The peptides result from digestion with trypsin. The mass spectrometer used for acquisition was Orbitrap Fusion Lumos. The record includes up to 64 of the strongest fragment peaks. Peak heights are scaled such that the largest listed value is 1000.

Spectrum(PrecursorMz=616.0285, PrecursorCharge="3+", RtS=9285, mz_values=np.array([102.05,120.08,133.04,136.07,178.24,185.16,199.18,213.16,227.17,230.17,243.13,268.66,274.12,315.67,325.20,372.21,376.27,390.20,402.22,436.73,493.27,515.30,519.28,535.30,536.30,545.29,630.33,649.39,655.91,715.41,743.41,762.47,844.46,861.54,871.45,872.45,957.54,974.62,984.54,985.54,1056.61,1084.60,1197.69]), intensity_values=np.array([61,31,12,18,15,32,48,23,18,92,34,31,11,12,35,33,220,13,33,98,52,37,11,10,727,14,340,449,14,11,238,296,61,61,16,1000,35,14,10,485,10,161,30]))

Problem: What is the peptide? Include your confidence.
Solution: (tmt)-GDLDLELVLLC(cam)K(tmt) (99%)

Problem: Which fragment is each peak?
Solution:
E immonium	102.05
C(cam) immonium	133.04
int. LV-CO	185.16
int. LL-CO	199.18
int. LV	213.16
int. LL	227.17
tag ion	230.17
int. LE	243.13
y2²⁺	268.66
int. LC(cam)	274.12
y3²⁺	325.20
y1	376.27
b2	402.22
b3	515.30
y2-NH3	519.28
y2	536.30
b4	630.33
y3	649.39
a5	715.41
b5	743.41
y4	762.47
a6	844.46
y5	861.54
b6	872.45
a7	957.54
y6	974.62
b7	985.54
a8	1056.61
b8	1084.60
b9	1197.69